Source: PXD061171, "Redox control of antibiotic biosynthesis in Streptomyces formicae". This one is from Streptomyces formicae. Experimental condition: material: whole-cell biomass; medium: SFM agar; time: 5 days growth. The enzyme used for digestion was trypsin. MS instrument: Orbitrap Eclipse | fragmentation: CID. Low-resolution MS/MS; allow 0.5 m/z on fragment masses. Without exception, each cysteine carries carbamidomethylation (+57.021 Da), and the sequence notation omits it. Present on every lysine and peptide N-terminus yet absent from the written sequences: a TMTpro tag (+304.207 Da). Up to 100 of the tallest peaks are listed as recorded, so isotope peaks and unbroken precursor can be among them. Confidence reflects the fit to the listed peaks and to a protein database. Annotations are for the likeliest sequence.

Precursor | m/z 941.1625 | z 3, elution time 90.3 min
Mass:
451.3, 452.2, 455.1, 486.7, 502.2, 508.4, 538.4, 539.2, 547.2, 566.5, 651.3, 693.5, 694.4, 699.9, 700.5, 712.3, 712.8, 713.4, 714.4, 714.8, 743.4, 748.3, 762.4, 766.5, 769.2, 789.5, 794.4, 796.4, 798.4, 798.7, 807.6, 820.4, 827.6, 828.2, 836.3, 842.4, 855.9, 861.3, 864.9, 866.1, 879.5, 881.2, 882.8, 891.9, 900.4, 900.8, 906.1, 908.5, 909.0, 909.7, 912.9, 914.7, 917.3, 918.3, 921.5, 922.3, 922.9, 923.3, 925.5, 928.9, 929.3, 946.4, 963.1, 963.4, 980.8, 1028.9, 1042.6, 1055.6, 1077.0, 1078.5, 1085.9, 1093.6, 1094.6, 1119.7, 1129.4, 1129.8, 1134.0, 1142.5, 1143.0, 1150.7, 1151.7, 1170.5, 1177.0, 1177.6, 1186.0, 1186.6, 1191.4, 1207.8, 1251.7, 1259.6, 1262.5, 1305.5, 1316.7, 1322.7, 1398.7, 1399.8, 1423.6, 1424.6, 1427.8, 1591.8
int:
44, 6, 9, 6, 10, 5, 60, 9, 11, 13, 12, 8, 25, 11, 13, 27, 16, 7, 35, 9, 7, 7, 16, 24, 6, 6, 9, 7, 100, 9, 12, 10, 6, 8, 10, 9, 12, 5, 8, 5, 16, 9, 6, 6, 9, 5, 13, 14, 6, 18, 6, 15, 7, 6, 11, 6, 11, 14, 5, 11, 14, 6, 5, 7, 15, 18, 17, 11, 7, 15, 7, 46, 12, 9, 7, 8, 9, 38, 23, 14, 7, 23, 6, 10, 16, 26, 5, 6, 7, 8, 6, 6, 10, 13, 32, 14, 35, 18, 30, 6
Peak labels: 451.3 [y1]; 538.4 [y2]; 766.5 [y4]; 879.5 [y5]; 1042.6 [y6]; 1398.7 [y10]; 699.9 [y10^2+]; 864.9 [y14^2+]; 921.5 [y15^2+]; 762.4 [b5]; 1093.6 [b8]; 1150.7 [b9]; 1322.7 [b11]; 1423.6 [b12]; 712.3 [b12^2+]; 1591.8 [b14]; 796.4 [b14^2+]; 1085.9 [b19^2+]; 1142.5 [b20^2+]; 1186.0 [b21^2+]; 827.6 [y13-H2O^2+]; 963.1 [b17-H2O^2+]; 1077.0 [b19-H2O^2+]; 1177.0 [b21-H2O^2+]; 651.3 [y3 or y9^2+]; 452.2 [y1 isotope]; 539.2 [y2 isotope]; 1094.6 [b8 isotope]; 1151.7 [b9 isotope]; 1399.8 [y10 isotope]; 1424.6 [b12 isotope]
Match: AADEAFALGGDTPATSYLDISK
Posterior probability: 0.99
PTMs: only the fixed ones; Calculated monoisotopic mass: 2820.4679 Da; Protein: biotin carboxylase (KY5_5057c, A0A291QF60); Residues: 43-64; Taxon: Streptomyces formicae